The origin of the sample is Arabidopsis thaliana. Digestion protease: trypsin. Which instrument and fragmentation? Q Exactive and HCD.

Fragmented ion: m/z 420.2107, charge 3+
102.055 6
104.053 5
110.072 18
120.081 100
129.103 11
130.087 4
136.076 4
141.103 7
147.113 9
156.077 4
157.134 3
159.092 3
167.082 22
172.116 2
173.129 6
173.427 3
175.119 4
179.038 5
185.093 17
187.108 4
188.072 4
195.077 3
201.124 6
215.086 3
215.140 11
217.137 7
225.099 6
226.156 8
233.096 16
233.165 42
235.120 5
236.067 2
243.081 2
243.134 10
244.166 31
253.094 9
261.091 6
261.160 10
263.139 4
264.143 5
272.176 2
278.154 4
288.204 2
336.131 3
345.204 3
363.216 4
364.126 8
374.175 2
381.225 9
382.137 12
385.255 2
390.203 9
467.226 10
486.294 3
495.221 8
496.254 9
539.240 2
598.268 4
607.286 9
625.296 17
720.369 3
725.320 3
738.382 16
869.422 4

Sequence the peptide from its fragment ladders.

For the precursor at m/z 420.2107 in charge state 3+, the neutral mass is 1257.610 Da.

y ions: C-terminus first, starting mass water plus a proton (19.018):
y1 147.113: +128.095 = K
y2 244.166: +97.053 = P
y3 381.225: +137.059 = H
y4 496.254: +115.029 = D
y5 625.296: +129.042 = E
y6 738.382: +113.086 = L/I
y7 869.422: +131.040 = M
Interval from the last y ion to the full peptide (MH+): 389.20 = residues not identified by this step

b ladder as read from the N-terminus, with a proton (1.007) as the base:
b2 261.160: +260.153 = a gap that fits F + L/I (order open)
b3 390.203: +129.043 = E

These steps get as far as (260.153 Da)EMLEDHPK, leaving the gaps open. L is written for L/I.

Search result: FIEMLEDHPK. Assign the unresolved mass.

260.153 Da is FI, whose residues add up to 260.152.
The whole peptide comes to 1257.606 Da, against 1257.610 measured.

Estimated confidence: confident
Fragment matches: immonium E 102.055; immonium M 104.053; immonium H 110.072; immonium F 120.081; y1-H2O 129.103; y1-NH3 130.087; y1 147.113; int(IE-CO) 215.140; int(DH-CO) 225.099; y2-H2O 226.156; int(EM-CO) 233.096; a2 233.165; int(HP) 235.120; int(EM-H2O) 243.081; int(IE) 243.134; y2 244.166; int(DH) 253.094; int(EM) 261.091; b2 261.160; y3-H2O 363.216; int(EDH-H2O) 364.126; int(IEM) 374.175; y3 381.225; int(EDH) 382.137; b3 390.203; int(LEDH) 495.221; y4 496.254; y5-H2O 607.286; y5 625.296; y6-H2O 720.369; y6 738.382; y7 869.422